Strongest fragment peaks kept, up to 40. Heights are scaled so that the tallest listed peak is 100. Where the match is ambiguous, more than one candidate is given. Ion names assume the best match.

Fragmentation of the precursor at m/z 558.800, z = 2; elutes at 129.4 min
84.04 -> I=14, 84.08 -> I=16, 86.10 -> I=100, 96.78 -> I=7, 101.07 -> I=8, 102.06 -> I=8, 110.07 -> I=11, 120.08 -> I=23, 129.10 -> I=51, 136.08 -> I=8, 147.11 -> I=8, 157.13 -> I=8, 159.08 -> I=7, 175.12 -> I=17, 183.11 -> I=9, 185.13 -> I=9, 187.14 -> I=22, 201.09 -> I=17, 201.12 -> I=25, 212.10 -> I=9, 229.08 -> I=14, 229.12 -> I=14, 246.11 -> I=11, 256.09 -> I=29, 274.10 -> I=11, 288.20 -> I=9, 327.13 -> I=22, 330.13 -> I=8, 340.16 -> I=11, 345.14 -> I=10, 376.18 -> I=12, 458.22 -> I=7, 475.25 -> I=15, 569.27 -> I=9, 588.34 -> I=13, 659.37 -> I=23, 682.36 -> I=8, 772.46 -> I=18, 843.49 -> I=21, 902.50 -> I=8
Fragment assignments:
y1	147.11
y3	376.18
y4	475.25
y5	588.34
y6	659.37
y7	772.46
y8	843.49
b2	274.10
b3	345.14
b4	458.22
y1-H2O	129.10
b2-H2O	256.09
b3-H2O	327.13
a2	246.11
internal AL-CO	157.13
internal AL	185.13
K-NH3 immonium	84.08
L/I immonium	86.10
Call: [Carbamidomethyl]-DTALAIVNDK, 65% / D[Carbamidomethyl]TALAIVNDK, 10%
The doubt is over which residue is modified.
Observed mass: 1115.585 Da

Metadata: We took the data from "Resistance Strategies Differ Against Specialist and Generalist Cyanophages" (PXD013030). Sample details: organism: Synechococcus; treatment: cyanophage infection. Digest: trypsin. These are HCD spectra acquired on Q Exactive.